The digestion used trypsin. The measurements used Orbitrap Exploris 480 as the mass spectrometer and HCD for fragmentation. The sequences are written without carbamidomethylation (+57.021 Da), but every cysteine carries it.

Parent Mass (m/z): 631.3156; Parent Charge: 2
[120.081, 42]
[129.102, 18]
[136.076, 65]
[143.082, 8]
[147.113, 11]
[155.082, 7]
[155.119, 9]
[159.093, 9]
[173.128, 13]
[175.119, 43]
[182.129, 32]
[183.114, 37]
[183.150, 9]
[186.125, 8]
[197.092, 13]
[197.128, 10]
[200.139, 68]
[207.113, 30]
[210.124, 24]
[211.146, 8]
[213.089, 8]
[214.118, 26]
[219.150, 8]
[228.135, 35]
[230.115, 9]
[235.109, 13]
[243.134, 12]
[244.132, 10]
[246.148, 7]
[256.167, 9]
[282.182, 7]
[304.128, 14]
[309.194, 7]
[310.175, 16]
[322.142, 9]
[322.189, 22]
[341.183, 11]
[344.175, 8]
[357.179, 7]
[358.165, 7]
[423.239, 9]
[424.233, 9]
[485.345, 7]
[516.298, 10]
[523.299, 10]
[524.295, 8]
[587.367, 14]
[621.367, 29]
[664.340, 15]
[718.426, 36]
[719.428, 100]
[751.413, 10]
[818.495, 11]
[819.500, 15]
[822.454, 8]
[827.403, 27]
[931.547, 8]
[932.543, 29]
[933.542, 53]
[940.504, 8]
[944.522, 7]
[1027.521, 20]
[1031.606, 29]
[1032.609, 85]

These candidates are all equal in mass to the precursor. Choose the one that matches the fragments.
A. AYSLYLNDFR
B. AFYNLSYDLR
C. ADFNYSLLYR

A - AYSLYLNDFR. In terms of matched b and y ions, the counts are 8 for A, 1 for B and 1 for C.

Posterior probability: 0.99
Annotated peaks: 120.081: F immonium, 136.076: Y immonium, 175.119: y1, 207.113: a2, 235.109: b2, 304.128: b3-H2O, 322.142: b3, 322.189: y2, 664.340: y5, 827.403: y6, 940.504: y7, 1027.521: y8